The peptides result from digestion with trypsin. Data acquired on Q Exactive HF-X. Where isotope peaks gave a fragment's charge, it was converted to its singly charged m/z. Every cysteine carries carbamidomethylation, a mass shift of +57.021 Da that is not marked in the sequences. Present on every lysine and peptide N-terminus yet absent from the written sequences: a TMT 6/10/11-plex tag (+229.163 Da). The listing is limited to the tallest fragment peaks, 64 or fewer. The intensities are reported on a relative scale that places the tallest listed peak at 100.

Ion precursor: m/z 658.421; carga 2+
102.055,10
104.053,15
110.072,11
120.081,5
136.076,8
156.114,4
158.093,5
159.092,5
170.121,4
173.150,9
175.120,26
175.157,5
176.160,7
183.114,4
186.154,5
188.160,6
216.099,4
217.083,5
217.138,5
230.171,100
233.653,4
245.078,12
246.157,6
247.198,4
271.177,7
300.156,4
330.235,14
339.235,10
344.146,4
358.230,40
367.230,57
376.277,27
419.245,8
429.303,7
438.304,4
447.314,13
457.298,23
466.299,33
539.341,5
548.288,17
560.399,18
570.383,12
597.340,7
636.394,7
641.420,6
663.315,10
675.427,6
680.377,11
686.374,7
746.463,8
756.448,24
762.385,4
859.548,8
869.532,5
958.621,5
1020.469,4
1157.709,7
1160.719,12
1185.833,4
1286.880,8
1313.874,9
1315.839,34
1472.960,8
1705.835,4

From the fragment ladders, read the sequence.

Converting the precursor at m/z 658.421 (2+) to neutral mass gives 1314.827 Da.

Starting from water plus a proton (19.018), the y series reads from the C-terminus:
y1 376.277: +357.259 = K(+229.16)
y2 447.314: +71.037 = A
y3 560.399: +113.085 = L/I
y4 675.427: +115.028 = D
y5 746.463: +71.036 = A
y6 859.548: +113.085 = L/I
y7 958.621: +99.073 = V
What is left from the last y ion to MH+: 357.21 = Q with the terminal +229.16

The b series is read from the N-terminus and starts from a proton (1.007):
b1 358.230: +357.223 = Q with the terminal +229.16
b2 457.298: +99.068 = V
b3 570.383: +113.085 = L/I
b4 641.420: +71.037 = A
b5 756.448: +115.028 = D
b6 869.532: +113.084 = L/I
Step from the final b ion to the whole peptide (MH+ - H2O): 428.29 = a gap (could be A + K(+229.16), in either order)

Calculated mass 1314.828 Da; matched peptide QVLADIAK. The ladders do not distinguish L from I.

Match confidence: almost certain
Fragment assignments: 230.171 is whole tag; 300.156 is int. LAD; 330.235 is a1; 358.230 is b1; 376.277 is y1; 429.303 is a2; 447.314 is y2; 457.298 is b2; 560.399 is y3; 570.383 is b3; 641.420 is b4; 675.427 is y4; 746.463 is y5; 756.448 is b5; 859.548 is y6; 869.532 is b6; 958.621 is y7; 1315.839 is p